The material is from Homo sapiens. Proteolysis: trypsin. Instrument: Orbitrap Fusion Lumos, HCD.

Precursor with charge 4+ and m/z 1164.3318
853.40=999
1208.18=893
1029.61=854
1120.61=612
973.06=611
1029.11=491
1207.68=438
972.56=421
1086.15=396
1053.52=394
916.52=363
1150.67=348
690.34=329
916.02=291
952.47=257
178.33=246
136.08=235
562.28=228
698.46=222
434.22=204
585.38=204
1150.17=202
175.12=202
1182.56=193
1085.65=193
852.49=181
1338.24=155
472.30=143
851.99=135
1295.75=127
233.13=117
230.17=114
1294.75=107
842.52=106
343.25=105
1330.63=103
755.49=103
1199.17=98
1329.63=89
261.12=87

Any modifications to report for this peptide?
Yep: a TMT 6/10/11-plex tag on the N-terminus, a TMT 6/10/11-plex tag on K11 and carbamidomethylation on C33.

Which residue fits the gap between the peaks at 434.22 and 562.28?
gap=128.06; residue=glutamine (Q); residue mass=128.06

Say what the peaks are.
175.12 → y1 +R
434.22 → y3 +C(cam)V
562.28 → y4 +Q
690.34 → y5 +Q
853.40 → y6 +Y
952.47 → y7 +V
1053.52 → y8 +T
1182.56 → y9 +E
1329.63 → y10 +F
343.25 → b1 +(tmt)-I
472.30 → b2 +E
585.38 → b3 +L
698.46 → b4 +L
755.49 → b5 +G
842.52 → b6 +S
1120.61 → b8 +YD
851.99 → b11 2+ +PQK(tmt)
916.02 → b12 2+ +Q
972.56 → b13 2+ +L
1029.11 → b14 2+ +I
1085.65 → b15 2+ +I
1150.17 → b16 2+ +E
1207.68 → b17 2+ +D
1199.17 → b17-NH3 2+
233.13 → int PY-CO
261.12 → int PY
136.08 → Y immonium
230.17 → intact tag
852.49 → b11 2+ isotope
916.52 → b12 2+ isotope
973.06 → b13 2+ isotope
1029.61 → b14 2+ isotope
1086.15 → b15 2+ isotope
1150.67 → b16 2+ isotope
1208.18 → b17 2+ isotope
1330.63 → y10 isotope

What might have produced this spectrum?
(tmt)-IELLGSYDPQK(tmt)QLIIEDPYYGNDSDFETVYQQC(cam)VR
Estimated confidence: secure

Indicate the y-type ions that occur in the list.
y1, y3, y4, y5, y6, y7, y8, y9 and y10.